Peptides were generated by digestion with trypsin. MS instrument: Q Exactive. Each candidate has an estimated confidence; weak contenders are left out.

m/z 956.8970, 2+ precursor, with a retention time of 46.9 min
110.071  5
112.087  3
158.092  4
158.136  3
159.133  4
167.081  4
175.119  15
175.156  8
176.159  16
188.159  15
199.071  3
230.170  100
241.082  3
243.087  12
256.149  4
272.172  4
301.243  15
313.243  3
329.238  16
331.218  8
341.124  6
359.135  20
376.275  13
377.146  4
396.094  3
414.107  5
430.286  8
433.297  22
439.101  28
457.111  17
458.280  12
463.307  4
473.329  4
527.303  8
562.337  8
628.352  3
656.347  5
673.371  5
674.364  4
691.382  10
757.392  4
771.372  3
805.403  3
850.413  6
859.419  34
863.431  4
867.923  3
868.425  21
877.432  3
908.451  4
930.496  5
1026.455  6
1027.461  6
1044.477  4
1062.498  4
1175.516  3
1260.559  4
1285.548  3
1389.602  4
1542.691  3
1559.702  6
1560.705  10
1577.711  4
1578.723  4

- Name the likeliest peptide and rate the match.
  [TMT6plex]-VES[Phospho]EES[Phospho]GDEEGK[TMT6plex]
Reliability: 0.99

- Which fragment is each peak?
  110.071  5 ?
112.087  3 ?
158.092  4 ?
158.136  3 ?
159.133  4 ?
167.081  4 ?
175.119  15 ?
175.156  8 ?
176.159  16 ?
188.159  15 ?
199.071  3 ?
230.170  100 whole tag
241.082  3 ?
243.087  12 ?
256.149  4 ?
272.172  4 ?
301.243  15 a1
313.243  3 ?
329.238  16 b1
331.218  8 ?
341.124  6 ?
359.135  20 ?
376.275  13 y1
377.146  4 ?
396.094  3 ?
414.107  5 ?
430.286  8 a2
433.297  22 y2
439.101  28 ?
457.111  17 ?
458.280  12 b2
463.307  4 ?
473.329  4 ?
527.303  8 b3-H3PO4
562.337  8 y3
628.352  3 ?
656.347  5 b4-H3PO4
673.371  5 y4-H2O
674.364  4 ?
691.382  10 y4
757.392  4 ?
771.372  3 ?
805.403  3 ?
850.413  6 ?
859.419  34 ?
863.431  4 y6
867.923  3 ?
868.425  21 ?
877.432  3 ?
908.451  4 ?
930.496  5 ?
1026.455  6 ?
1027.461  6 ?
1044.477  4 ?
1062.498  4 ?
1175.516  3 ?
1260.559  4 ?
1285.548  3 ?
1389.602  4 ?
1542.691  3 ?
1559.702  6 ?
1560.705  10 ?
1577.711  4 ?
1578.723  4 ?

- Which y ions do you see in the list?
  y1, y2, y3, y4 and y6.